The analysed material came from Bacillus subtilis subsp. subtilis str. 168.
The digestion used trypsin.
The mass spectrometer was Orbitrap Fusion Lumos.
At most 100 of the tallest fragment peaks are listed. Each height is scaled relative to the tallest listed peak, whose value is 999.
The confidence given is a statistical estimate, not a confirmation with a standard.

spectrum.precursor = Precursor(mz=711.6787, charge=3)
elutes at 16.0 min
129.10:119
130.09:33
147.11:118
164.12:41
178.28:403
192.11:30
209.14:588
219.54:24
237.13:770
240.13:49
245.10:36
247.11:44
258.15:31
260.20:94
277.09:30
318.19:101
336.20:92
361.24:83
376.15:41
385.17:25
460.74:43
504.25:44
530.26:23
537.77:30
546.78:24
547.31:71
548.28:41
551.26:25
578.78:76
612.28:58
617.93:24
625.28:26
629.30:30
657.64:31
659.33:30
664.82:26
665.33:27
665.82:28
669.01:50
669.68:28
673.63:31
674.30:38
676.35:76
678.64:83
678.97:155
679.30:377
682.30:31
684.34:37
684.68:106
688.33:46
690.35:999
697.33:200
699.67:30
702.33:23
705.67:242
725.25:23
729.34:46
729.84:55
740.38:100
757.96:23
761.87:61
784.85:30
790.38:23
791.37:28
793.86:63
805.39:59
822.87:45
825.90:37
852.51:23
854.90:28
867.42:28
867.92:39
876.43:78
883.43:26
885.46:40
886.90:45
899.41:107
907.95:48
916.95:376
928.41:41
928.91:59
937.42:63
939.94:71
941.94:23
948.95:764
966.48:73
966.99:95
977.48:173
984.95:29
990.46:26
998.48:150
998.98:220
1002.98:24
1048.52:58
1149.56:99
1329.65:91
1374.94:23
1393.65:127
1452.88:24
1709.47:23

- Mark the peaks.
  147.11	y1 +K
260.20	y2 +L
361.24	y3 +T
547.31	y5 +GE
676.35	y6 +E
805.39	y7 +E
876.43	y8 +A
977.48	y9 +T
1048.52	y10 +A
1149.56	y11 +T
1393.65	y13 +PM[+15.9949]
697.33	y13^2
825.90	y15^2 +EK
899.41	y16^2 +M[+15.9949]
948.95	y17^2 +V
998.48	y18^2 +V
237.13	b2 +HV
336.20	b3 +V
612.28	b5 +M[+15.9949]E
740.38	b6 +K
578.78	b10^2
629.30	b11^2 +T
664.82	b12^2 +A
729.34	b13^2 +E
793.86	b14^2 +E
886.90	b16^2 +GE
937.42	b17^2 +T
129.10	y1-H2O
130.09	y1-NH3
659.33	y6-NH3
1329.65	y13-CH4SO
665.33	y13-CH4SO^2
688.33	y13-H2O^2
867.42	y16-CH4SO^2
916.95	y17-CH4SO^2
939.94	y17-H2O^2
966.48	y18-CH4SO^2
318.19	b3-H2O
548.28	b5-CH4SO
784.85	b14-H2O^2
928.41	b17-H2O^2
928.91	b17-NH3^2
984.95	b18-H2O^2
209.14	a2
690.35	prec-CH4SO^3
705.67	prec-H2O^3
240.13	int. EK-H2O
245.10	int. PM[+15.9949]
247.11	int. VM[+15.9949]
258.15	int. EK
277.09	int. M[+15.9949]E
376.15	int. VM[+15.9949]E
504.25	int. VM[+15.9949]EK
729.84	b13^2 13C
867.92	y16-CH4SO^2 13C
966.99	y18-CH4SO^2 13C
998.98	y18^2 13C

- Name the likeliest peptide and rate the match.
  HVVM[+15.9949]EKPM[+15.9949]TATAEEGETLK, very high, 99%

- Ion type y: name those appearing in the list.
  y1, y2, y3, y5, y6, y7, y8, y9, y10, y11, y13, y15, y16, y17 and y18.

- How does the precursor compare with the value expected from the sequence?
  Theoretical m/z = 711.6783, thus error = +0.6 ppm.

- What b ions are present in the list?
  b2, b3, b5, b6, b10, b11, b12, b13, b14, b16 and b17.

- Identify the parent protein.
  scyllo-inositol 2-dehydrogenase (NADP(+)) IolW (iolW, O32223), residues 99 to 117.